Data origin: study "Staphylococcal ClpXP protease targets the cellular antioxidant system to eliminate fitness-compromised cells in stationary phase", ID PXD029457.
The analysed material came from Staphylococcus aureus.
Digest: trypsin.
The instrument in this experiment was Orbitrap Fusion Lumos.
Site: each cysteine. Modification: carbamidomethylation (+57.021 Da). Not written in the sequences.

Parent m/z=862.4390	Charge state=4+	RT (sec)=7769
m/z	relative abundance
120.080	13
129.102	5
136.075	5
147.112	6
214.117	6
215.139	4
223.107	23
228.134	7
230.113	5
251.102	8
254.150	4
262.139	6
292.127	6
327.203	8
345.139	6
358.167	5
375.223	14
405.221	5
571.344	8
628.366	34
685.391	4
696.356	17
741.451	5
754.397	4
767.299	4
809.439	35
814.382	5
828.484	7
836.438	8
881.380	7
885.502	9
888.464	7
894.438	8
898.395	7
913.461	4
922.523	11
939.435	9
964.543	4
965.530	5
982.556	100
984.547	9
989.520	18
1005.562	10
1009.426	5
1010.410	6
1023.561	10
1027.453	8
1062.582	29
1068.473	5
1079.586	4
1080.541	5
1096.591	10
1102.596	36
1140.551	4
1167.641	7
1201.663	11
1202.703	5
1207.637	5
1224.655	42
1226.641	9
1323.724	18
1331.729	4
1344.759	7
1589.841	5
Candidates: {"SYFGTDNIELATQDEIVNLVGANPGSLGPVIDK": "99%"}
Theoretical neutral mass: 3445.7253 Da; Precursor mass error: +0.5 ppm; Bond coverage: 16 of 32; Protein match: Proline--tRNA ligase (proS, Q99UK9); Species: Staphylococcus aureus
Explained peaks: 120.080 (Imm-F), 129.102 (y1-H2O), 136.075 (Imm-Y), 147.112 (y1), 214.117 (internal-VN), 223.107 (a2), 228.134 (internal-NI), 230.113 (internal-TQ), 251.102 (b2), 254.150 (internal-GPV), 262.139 (y2), 327.203 (internal-IVN), 345.139 (internal-TQD), 375.223 (y3), 571.344 (y5), 628.366 (y6), 741.451 (y7), 767.299 (b7-H2O), 828.484 (y8), 885.502 (y9), 898.395 (b8), 964.543 (y10-H2O), 965.530 (y10-NH3), 982.556 (y10), 1009.426 (b9-H2O), 1010.410 (b9-NH3), 1079.586 (y11-NH3), 1096.591 (y11), 1167.641 (y12), 1201.663 (y24-H2O 2+), 1207.637 (y13-NH3), 1224.655 (y13), 1323.724 (y14), 1331.729 (y26 2+)